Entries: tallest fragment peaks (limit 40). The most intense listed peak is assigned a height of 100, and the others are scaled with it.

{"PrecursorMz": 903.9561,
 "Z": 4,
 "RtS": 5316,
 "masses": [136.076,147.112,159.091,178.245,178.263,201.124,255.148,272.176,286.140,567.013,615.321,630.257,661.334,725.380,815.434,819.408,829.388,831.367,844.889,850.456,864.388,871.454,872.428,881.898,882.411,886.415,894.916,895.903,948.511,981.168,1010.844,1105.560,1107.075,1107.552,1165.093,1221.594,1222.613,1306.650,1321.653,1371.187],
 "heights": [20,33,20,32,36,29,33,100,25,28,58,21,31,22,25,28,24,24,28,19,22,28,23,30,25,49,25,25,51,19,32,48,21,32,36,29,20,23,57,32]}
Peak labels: y6 615.321, y8 +SL 815.434, y13 1321.653, y13++ 661.334, y14++ +K 725.380, y16++ +LH 850.456, y18++ +PV 948.511, y21++ +STE 1107.075, y23++ +ND 1221.594, y25++ +GL 1306.650, y25+++ 871.454, y26++ +E 1371.187, y28+++ +SI 981.168, a2 272.176, int(LS) 201.124, int(IGD) 286.140, Imm-W 159.091
Leading candidate: WIGDLSSIEGLNDSTEPVLHKPSANHSLPASNAR
Estimated probability: 90%
Modified residues: none
Calculated monoisotopic mass: 3611.7968 Da
Precursor error: -0.4 ppm
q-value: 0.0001
Measured neutral mass: 3611.795 Da

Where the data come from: Experimental condition: organism: Saccharomyces cerevisiae. Digestion was done with trypsin. Ions fragmented via HCD.